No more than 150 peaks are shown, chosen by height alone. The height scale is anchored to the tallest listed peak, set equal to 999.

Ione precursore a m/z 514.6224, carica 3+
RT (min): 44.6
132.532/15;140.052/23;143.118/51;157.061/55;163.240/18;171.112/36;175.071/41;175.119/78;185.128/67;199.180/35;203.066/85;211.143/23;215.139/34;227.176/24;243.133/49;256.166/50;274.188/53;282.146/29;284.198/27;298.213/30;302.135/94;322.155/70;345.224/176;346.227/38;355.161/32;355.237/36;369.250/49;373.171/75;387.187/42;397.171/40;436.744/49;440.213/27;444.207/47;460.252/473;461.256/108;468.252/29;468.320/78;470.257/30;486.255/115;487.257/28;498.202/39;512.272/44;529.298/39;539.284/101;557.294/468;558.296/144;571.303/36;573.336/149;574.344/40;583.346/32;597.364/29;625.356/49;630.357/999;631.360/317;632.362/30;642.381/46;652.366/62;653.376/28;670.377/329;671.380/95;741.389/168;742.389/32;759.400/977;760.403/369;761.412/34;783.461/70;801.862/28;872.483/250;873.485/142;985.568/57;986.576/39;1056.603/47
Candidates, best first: {"SDVALALIEGIDAVR": 0.99}
Mods: none
Formula: C67H116N18O23
Monoisotopic mass: 1540.8461 Da
Mass error: -0.5 ppm
Explained intensity: 90%
Bonds covered: 13 of 14
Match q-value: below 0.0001
Protein match: Glutamate 5-kinase (proB, A0A0D8FYY1)
Taxon: Ferrimicrobium acidiphilum
Measured neutral mass: 1540.845 Da
Marked peaks: 175.12 [y1] | 274.19 [y2] | 345.22 [y3] | 460.25 [y4] | 573.34 [y5] | 630.36 [y6] | 759.40 [y7] | 872.48 [y8] | 436.74 [y8++] | 985.57 [y9] | 1056.60 [y10] | 203.07 [b2] | 302.14 [b3] | 373.17 [b4] | 486.26 [b5] | 557.29 [b6] | 670.38 [b7] | 783.46 [b8] | 741.39 [y7-H2O] | 355.16 [b4-H2O] | 539.28 [b6-H2O] | 652.37 [b7-H2O] | 175.07 [a2] | 529.30 [a6] | 642.38 [a7] | 143.12 [VA-CO internal] | 171.11 [VA internal] | 185.13 [AL internal] | 199.18 [LI-CO internal] | 215.14 [IE-CO internal] | 227.18 [LI internal] | 243.13 [IE internal] | 256.17 [ALA internal] | 284.20 [VAL internal] | 298.21 [LAL internal] | 355.24 [VALA internal] | 369.25 [ALAL internal] | 346.23 [y3 13C] | 461.26 [y4 13C] | 487.26 [b5 13C] | 558.30 [b6 13C] | 574.34 [y5 13C] | 631.36 [y6 13C] | 632.36 [y6 13C2] | 653.38 [b7-H2O 13C] | 671.38 [b7 13C] | 742.39 [y7-H2O 13C] | 760.40 [y7 13C] | 761.41 [y7 13C2] | 873.49 [y8 13C] | 986.58 [y9 13C]

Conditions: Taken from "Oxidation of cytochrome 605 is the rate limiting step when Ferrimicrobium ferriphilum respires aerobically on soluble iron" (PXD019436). Species: Ferrimicrobium acidiphilum DSM 19497. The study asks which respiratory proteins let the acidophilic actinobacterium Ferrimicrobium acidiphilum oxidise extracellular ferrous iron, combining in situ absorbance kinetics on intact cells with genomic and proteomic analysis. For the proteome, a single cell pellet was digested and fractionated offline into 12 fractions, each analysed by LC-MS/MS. Sample conditions: strain: DSM 19497; material: cells. Protease used: trypsin. These are HCD spectra acquired on Orbitrap Fusion.